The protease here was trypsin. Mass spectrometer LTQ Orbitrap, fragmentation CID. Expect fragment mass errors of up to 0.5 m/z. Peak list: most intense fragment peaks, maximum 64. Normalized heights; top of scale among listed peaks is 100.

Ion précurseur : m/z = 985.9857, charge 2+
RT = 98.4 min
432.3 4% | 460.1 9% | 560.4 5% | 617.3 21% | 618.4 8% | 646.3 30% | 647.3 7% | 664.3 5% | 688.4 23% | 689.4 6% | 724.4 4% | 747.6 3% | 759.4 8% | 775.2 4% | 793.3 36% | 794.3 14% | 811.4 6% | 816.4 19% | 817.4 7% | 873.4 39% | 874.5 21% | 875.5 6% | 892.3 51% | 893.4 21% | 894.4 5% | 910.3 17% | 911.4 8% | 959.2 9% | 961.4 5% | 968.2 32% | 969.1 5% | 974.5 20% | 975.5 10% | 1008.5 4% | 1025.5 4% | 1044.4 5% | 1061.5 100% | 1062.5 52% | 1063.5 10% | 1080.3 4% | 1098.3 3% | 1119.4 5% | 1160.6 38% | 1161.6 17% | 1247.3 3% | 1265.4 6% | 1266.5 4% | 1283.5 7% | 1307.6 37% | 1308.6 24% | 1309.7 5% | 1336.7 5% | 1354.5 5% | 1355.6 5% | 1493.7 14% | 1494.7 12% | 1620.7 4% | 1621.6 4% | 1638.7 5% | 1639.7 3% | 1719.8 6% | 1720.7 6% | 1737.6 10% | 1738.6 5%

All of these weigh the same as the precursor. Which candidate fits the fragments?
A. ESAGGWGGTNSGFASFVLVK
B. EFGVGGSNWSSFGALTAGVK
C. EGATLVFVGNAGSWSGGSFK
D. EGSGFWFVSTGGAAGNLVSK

D, that is, EGSGFWFVSTGGAAGNLVSK. Ion types: b and y; matched: 3 for A, 0 for B, 3 for C and 21 for D.

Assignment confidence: high, 99%
Labelled peaks:
1061.5,y12
1062.5,y12 isotope
892.3,b8-H2O
873.4,y10
1160.6,y13
1307.6,y14
793.3,b7-H2O
646.3,b6-H2O
1308.6,y14 isotope
688.4,y7
893.4,b8-H2O isotope
617.3,y6
874.5,y10 isotope
974.5,y11
816.4,y9
1161.6,y13 isotope
910.3,b8
794.3,b7-H2O isotope
1493.7,y15
1494.7,y15 isotope
1737.6,b18
975.5,y11 isotope
460.1,b5-H2O
759.4,y8
618.4,y6 isotope
911.4,b8 isotope
647.3,b6-H2O isotope
817.4,y9 isotope
1283.5,b13
1719.8,b18-H2O
689.4,y7 isotope
811.4,b7
1738.6,b18 isotope
1354.5,b14
664.3,b6
1638.7,b17
1044.4,y12-NH3
1336.7,b14-H2O
560.4,y5
1355.6,b14 isotope
1620.7,b17-H2O
1098.3,b10
1639.7,b17 isotope